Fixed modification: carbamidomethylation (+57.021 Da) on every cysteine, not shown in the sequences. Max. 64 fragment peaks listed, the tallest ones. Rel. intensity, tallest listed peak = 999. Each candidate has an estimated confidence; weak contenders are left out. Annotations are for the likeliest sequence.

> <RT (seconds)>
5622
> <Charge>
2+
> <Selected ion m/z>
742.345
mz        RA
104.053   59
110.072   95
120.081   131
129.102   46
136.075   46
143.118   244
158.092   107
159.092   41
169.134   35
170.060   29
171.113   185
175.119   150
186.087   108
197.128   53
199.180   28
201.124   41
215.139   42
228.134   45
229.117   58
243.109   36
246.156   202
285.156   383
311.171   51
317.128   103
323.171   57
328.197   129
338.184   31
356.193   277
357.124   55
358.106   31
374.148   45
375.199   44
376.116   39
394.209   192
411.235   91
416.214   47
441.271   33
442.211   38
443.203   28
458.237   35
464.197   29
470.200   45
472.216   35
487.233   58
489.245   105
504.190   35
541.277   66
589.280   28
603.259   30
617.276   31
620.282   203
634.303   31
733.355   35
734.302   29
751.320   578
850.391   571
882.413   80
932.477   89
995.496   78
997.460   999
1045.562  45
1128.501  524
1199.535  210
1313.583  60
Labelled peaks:
ion	m/z
y1 +R	175.12
y2 +A	246.16
y3 +E	375.20
y4 +N	489.25
y5 +M	620.28
y6 +M	751.32
y7 +V	850.39
y8 +F	997.46
y9 +M	1128.50
y10 +A	1199.54
y11 +N	1313.58
b2 +GL	171.11
b3 +N	285.16
b4 +A	356.19
b5 +M	487.23
b6 +F	634.30
y1-NH3	158.09
y4-NH3	472.22
y5-NH3	603.26
y6-NH3	734.30
b4-H2O	338.18
b6-NH3	617.28
a2	143.12
a4	328.20
internal-NA	186.09
internal-LN	228.13
internal-NAM	317.13
internal-NAMF	464.20
M immonium	104.05
F immonium	120.08
Leading candidate: GLNAMFVMMNEAR
Conf.: 99%
Mods: none
Chemical formula: C62H102N18O18S3
Monoisotopic mass: 1482.6782 Da
Share of listed intensity explained: 76%
Precursor neutral mass: 1482.675 Da

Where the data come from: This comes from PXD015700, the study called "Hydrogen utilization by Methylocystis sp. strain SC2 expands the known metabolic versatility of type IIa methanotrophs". Organism: Methylocystis hydrogenophila. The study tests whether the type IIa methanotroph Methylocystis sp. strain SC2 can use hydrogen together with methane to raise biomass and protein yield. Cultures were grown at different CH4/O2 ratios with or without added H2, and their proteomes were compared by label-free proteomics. The sample: strain: SC2; material: cells. enzyme=trypsin. Acquisition instrument: Q Exactive.